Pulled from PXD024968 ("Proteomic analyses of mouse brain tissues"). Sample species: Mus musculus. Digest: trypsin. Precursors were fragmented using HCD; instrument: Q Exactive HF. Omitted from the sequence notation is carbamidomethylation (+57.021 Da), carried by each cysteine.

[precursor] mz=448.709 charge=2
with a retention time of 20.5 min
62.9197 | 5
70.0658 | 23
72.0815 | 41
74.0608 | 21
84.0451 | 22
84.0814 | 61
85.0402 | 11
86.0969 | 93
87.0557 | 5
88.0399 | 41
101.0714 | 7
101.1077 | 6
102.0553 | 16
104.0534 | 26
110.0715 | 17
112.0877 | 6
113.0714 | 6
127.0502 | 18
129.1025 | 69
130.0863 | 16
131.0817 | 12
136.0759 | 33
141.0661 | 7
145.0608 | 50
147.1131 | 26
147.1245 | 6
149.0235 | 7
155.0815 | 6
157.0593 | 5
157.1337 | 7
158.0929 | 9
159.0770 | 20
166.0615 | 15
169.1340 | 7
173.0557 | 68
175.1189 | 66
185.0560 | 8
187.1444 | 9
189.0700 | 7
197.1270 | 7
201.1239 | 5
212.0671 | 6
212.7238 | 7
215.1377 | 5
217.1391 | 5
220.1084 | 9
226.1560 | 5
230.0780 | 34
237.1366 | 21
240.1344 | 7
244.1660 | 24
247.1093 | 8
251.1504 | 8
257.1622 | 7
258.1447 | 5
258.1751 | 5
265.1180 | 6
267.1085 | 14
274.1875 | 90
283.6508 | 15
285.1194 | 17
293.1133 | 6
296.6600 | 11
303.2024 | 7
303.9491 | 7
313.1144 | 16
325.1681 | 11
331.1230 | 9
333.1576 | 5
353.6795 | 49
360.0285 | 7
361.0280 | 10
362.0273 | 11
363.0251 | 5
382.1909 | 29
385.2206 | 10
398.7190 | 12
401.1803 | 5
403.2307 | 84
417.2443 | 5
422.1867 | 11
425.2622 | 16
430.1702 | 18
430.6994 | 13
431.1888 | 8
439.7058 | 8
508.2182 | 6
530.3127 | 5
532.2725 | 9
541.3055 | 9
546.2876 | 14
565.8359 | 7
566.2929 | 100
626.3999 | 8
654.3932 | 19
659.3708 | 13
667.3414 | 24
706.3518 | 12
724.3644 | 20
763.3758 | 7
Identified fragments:
- y1+ +R, 175.1189
- y2+ +V, 274.1875
- y3+ +E, 403.2307
- y4+ +Y, 566.2929
- y4++, 283.6508
- y5+ +T, 667.3414
- y6+ +G, 724.3644
- b2+ +DG, 173.0557
- b3+ +G, 230.0780
- b4+ +T, 331.1230
- y1-NH3+, 158.0929
- y2-NH3+, 257.1622
- y3-H2O+, 385.2206
- y5-H2O++, 325.1681
- y6-H2O+, 706.3518
- y6-H2O++, 353.6795
- y7-H2O+, 763.3758
- y7-H2O++, 382.1909
- b3-H2O+, 212.0671
- b4-H2O+, 313.1144
- a1+, 88.0399
- a2+, 145.0608
- prec-H2O++, 439.7058
- int(GT-CO), 131.0817
- int(GT-H2O), 141.0661
- int(GT), 159.0770
- int(TY-H2O), 247.1093
- int(TY), 265.1180
- int(YE), 293.1133
- imm. V, 72.0815
- imm. T, 74.0608
- imm. E-H2O, 84.0451
- imm. E, 102.0553
- imm. R-NH3, 112.0877
- imm. Y, 136.0759
Best hit: DGGTYEVR - almost certain
Modified residues: none | Formula: C37H57N11O15 | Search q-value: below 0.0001 | Neutral mass: 895.403 Da | Residues the ladder does not order: D1-G2